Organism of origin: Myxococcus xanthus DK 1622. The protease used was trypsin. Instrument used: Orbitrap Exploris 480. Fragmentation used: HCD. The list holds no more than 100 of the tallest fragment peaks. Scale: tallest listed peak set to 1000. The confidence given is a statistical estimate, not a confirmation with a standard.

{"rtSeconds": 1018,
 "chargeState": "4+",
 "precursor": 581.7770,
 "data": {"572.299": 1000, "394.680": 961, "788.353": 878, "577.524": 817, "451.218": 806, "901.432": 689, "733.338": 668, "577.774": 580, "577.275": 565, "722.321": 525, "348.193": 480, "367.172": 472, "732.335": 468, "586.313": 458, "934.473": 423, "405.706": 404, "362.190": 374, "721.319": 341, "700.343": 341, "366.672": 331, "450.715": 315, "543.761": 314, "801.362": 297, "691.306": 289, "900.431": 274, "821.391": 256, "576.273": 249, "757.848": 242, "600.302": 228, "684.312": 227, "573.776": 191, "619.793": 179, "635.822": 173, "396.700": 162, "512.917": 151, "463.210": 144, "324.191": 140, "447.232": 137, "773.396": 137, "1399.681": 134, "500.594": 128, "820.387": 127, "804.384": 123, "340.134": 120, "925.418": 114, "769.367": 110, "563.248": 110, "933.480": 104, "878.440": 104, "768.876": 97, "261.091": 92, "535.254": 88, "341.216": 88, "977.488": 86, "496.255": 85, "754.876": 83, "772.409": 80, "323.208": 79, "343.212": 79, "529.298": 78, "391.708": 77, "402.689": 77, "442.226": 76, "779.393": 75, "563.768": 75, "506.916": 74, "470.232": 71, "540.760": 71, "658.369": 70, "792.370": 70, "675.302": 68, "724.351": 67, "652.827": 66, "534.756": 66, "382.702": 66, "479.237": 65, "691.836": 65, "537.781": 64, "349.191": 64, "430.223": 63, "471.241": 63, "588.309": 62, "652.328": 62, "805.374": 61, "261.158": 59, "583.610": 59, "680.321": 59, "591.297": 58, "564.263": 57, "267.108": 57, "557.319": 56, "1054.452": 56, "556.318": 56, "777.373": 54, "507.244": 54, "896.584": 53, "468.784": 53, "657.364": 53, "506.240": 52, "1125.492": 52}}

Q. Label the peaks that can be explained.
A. 447.232 y4, 576.273 y5, 691.306 y6, 788.353 y7, 394.680 y7^2, 925.418 y8, 463.210 y8^2, 1054.452 y9, 1125.492 y10, 563.248 y10^2, 619.793 y11^2, 684.312 y12^2, 757.848 y13^2, 801.362 y14^2, 430.223 b3, 586.313 b5, 362.190 b6^2, 405.706 b7^2, 479.237 b8^2, 543.761 b9^2, 600.302 b10^2, 635.822 b11^2, 1399.681 b12, 700.343 b12^2, 768.876 b13^2, 512.917 b13^3, 583.610 b15^3, 675.302 y12-H2O^2, 396.700 b7-H2O^2, 470.232 b8-H2O^2, 534.756 b9-H2O^2, 591.297 b10-H2O^2, 691.836 b12-NH3^2, 577.275 precursor-H2O^4, 577.524 precursor-NH3^4, 267.108 int EH, 577.774 precursor-NH3^4 M+1

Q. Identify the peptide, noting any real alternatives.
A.
  RIC[+57.0215]VGHSFELAEHPDESANR 99%